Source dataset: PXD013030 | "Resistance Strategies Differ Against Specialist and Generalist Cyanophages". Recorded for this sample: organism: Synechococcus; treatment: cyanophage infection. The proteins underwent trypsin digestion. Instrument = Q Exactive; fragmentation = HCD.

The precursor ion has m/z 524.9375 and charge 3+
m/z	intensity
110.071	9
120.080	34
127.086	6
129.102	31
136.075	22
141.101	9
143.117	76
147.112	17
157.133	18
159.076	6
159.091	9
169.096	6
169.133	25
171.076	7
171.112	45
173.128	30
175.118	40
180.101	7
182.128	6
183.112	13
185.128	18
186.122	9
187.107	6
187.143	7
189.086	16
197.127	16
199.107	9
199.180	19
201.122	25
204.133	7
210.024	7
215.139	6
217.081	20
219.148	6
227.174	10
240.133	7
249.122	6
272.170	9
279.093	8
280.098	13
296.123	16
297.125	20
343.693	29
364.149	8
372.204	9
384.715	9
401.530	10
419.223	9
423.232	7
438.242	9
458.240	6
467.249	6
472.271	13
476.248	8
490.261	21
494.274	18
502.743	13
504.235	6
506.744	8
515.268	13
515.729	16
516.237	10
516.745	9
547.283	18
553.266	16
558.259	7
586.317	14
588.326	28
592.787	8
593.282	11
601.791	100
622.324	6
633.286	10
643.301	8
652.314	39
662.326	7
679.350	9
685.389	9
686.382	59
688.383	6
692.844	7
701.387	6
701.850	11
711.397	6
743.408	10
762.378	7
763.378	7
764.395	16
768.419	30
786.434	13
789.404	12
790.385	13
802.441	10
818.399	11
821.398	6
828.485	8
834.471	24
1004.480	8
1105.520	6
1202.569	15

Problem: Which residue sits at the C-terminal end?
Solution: Residue: arginine (R).

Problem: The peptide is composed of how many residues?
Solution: 13 residues long.

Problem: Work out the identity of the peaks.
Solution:
175.118,y1
504.235,y4
633.286,y5
818.399,y6
1004.480,y7
502.743,y7(2+)
1105.520,y8
553.266,y8(2+)
1202.569,y9
601.791,y9(2+)
652.314,y10(2+)
701.850,y11(2+)
171.112,b2
592.787,y9-H2O(2+)
593.282,y9-NH3(2+)
643.301,y10-H2O(2+)
692.844,y11-H2O(2+)
143.117,a2
159.091,W immonium

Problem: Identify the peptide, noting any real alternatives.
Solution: AVVTPTWK[Carbamidomethyl]EEAER (confidence 85%)

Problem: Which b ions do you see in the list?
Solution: b2.

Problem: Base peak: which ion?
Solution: Identity of m/z 601.791: y9(2+) - the last 9 residues (PTWKEEAER), charge 2+.